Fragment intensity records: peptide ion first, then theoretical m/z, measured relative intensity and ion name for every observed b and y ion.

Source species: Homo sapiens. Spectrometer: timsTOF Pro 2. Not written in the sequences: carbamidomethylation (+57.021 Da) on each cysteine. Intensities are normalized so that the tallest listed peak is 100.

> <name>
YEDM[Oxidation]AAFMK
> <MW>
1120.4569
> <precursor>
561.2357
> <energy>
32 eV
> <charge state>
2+
m/z,Rel. Int.,Annotation
278.153,53.03,y(2)
293.113,100.00,b(2)
408.140,62.21,b(3)
425.222,73.19,y(3)
496.259,88.43,y(4)
555.176,61.57,b(4)
567.296,32.93,y(5)
626.213,46.95,b(5)
714.331,77.44,y(6)
829.358,46.34,y(7)
844.318,76.22,b(7)
958.401,52.44,y(8)

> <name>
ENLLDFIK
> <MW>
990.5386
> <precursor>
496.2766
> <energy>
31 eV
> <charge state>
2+
m/z,Rel. Int.,Annotation
244.093,24.08,b(2)
260.197,34.20,y(2)
357.177,21.94,b(3)
407.265,42.02,y(3)
522.292,91.55,y(4)
585.288,15.65,b(5)
635.376,100.00,y(5)
732.356,10.89,b(6)
748.460,40.94,y(6)
845.440,17.64,b(7)
862.503,19.79,y(7)

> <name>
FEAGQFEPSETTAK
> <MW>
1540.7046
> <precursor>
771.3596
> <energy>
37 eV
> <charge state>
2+
m/z,Rel. Int.,Annotation
348.155,41.80,b(3)
405.177,14.84,b(4)
420.245,26.95,y(4)
533.235,43.75,b(5)
549.288,46.48,y(5)
636.320,35.94,y(6)
680.304,55.86,b(6)
733.373,100.00,y(7)
809.346,34.38,b(7)
862.415,37.89,y(8)
1009.484,41.41,y(9)
1122.474,48.44,b(10)
1137.542,42.97,y(10)
1194.564,21.48,y(11)
1265.601,33.98,y(12)

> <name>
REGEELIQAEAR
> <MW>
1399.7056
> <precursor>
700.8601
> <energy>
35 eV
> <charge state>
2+
m/z,Rel. Int.,Annotation
601.258,93.65,b(5)
687.378,96.19,y(6)
827.426,100.00,b(7)
1026.521,72.17,b(9)
1155.564,92.38,b(10)
1244.612,62.01,y(11)

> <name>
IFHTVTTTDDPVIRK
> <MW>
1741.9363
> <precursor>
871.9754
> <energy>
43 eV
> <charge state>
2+
m/z,Rel. Int.,Annotation
398.219,63.57,b(3)
499.266,100.00,b(4)
598.335,34.64,b(5)
612.419,69.73,y(5)
727.446,45.61,y(6)
800.430,22.80,b(7)
842.473,54.83,y(7)
943.521,60.55,y(8)
1044.568,55.71,y(9)
1131.532,50.88,b(10)
1145.616,35.96,y(10)
1244.684,38.16,y(11)
1345.732,38.16,y(12)

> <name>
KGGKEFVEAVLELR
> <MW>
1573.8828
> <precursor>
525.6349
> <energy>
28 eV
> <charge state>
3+
m/z,Rel. Int.,Annotation
288.203,100.00,y(2)
417.246,20.73,y(3)
500.283,60.11,b(5)
530.330,75.15,y(4)
629.398,62.16,y(5)
647.351,46.12,b(6)
700.435,44.56,y(6)
746.420,41.46,b(7)
829.478,77.73,y(7)
928.546,33.15,y(8)
946.499,26.42,b(9)

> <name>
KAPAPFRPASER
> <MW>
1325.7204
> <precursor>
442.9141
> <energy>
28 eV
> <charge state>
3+
m/z,Rel. Int.,Annotation
462.231,27.27,y(4)
480.257,39.26,y(8)++
512.290,25.95,b(10)++
515.775,26.83,y(9)++
559.283,19.96,y(5)
564.301,100.00,y(10)++
599.820,28.83,y(11)++
715.385,18.85,y(6)

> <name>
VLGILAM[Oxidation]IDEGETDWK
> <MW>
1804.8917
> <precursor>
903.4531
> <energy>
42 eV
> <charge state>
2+
m/z,Rel. Int.,Annotation
213.160,57.37,b(2)
270.181,70.51,b(3)
333.192,92.33,y(2)
383.265,100.00,b(4)
448.219,68.85,y(3)
496.349,28.96,b(5)
549.267,36.62,y(4)
567.386,69.38,b(6)
678.309,64.50,y(5)
714.422,51.90,b(7)
735.331,61.18,y(6)
827.506,29.52,b(8)
864.373,56.84,y(7)
942.533,56.30,b(9)
979.400,54.10,y(8)
1092.484,53.03,y(9)
1239.520,26.22,y(10)
1310.557,53.03,y(11)
1423.641,24.05,y(12)
1593.746,34.96,y(14)

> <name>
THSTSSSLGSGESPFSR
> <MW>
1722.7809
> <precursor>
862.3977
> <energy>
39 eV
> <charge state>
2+
m/z,Rel. Int.,Annotation
239.114,100.00,b(2)
506.272,42.26,y(4)
593.304,68.55,y(5)
601.258,62.89,b(6)
722.347,35.57,y(6)
779.368,51.56,y(7)
801.374,48.46,b(8)
858.395,26.29,b(9)
923.422,34.01,y(9)
945.427,38.13,b(10)
1131.491,33.50,b(12)
1210.570,68.55,y(12)
1297.602,11.34,y(13)
1485.682,16.49,y(15)